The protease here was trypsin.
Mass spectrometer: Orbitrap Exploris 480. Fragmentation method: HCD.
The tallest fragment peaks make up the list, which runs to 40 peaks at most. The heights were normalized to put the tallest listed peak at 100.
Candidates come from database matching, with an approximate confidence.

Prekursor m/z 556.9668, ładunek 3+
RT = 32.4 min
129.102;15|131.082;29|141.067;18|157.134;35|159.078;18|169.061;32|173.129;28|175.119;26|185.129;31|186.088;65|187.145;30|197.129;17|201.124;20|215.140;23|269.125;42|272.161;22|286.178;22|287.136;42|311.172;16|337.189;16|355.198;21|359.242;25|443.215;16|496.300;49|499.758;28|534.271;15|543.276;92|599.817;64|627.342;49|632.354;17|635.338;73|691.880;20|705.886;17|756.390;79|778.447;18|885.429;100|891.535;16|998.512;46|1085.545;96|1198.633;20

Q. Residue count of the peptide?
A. 15 residues in total.

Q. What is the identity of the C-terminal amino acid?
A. Arginine, symbol R.

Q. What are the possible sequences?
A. ANTLALSLEEMHAIR [99%]

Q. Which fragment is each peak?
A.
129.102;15 ?|131.082;29 ?|141.067;18 ?|157.134;35 internal-LA-CO|159.078;18 ?|169.061;32 b(2)-NH3|173.129;28 internal-LS-CO|175.119;26 y(1)|185.129;31 internal-LA|186.088;65 b(2)|187.145;30 internal-TL-CO|197.129;17 internal-TL-H2O|201.124;20 internal-LS|215.140;23 internal-TL|269.125;42 b(3)-H2O|272.161;22 internal-ALS|286.178;22 internal-TLA|287.136;42 b(3)|311.172;16 ?|337.189;16 ?|355.198;21 ?|359.242;25 y(3)|443.215;16 y(7)++|496.300;49 y(4)|499.758;28 y(8)++|534.271;15 y(9)-H2O++|543.276;92 y(9)++|599.817;64 y(10)++|627.342;49 y(5)|632.354;17 ?|635.338;73 y(11)++|691.880;20 y(12)++|705.886;17 ?|756.390;79 y(6)|778.447;18 ?|885.429;100 y(7)|891.535;16 ?|998.512;46 y(8)|1085.545;96 y(9)|1198.633;20 y(10)

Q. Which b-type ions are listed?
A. b2 and b3.

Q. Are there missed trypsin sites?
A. None were missed.